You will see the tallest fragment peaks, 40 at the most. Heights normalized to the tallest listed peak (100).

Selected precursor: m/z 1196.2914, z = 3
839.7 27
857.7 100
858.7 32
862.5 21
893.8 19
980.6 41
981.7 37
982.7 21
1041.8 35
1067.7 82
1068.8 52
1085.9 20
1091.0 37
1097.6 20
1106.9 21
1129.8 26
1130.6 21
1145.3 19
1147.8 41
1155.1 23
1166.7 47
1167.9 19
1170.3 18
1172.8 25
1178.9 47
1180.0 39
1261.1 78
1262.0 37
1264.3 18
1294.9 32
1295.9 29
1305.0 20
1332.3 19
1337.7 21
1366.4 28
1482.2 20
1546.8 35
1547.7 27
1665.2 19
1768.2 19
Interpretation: IQGIGAGFIPSILDVEILDEVIQVSSNDSVEMAK 90%
Formula: C158H260N38O54S | Theoretical neutral mass: 3585.8488 Da | Share of listed intensity explained: 50% | Bonds covered: 9 of 33 | Source protein: Cysteine synthase (SELMODRAFT_232271, D8RT31) | Location: 206-239 | Neutral mass: 3585.852 Da
Fragment ions:
839.7 → b9-H2O
857.7 → b9
858.7 → b9 isotope
862.5 → b17++
893.8 → y8
980.6 → y9
1041.8 → b11
1067.7 → y10
1068.8 → y10 isotope
1091.0 → b21++
1166.7 → y11
1167.9 → y11 isotope
1261.1 → b24++
1294.9 → y12
1295.9 → y12 isotope

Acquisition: Source organism: Selaginella moellendorffii. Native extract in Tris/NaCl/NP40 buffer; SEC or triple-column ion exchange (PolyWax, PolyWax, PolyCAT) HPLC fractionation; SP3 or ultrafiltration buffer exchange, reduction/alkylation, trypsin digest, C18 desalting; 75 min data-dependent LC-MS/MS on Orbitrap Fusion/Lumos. Experimental condition: run type: fraction series; material: green tissue; extract: native protein extract, size exclusion chromatography; fraction: SEC fraction 20. The protease used was trypsin. Mass spectrometer: Orbitrap Fusion Lumos. The fragment scans are low resolution (about ±0.5 m/z).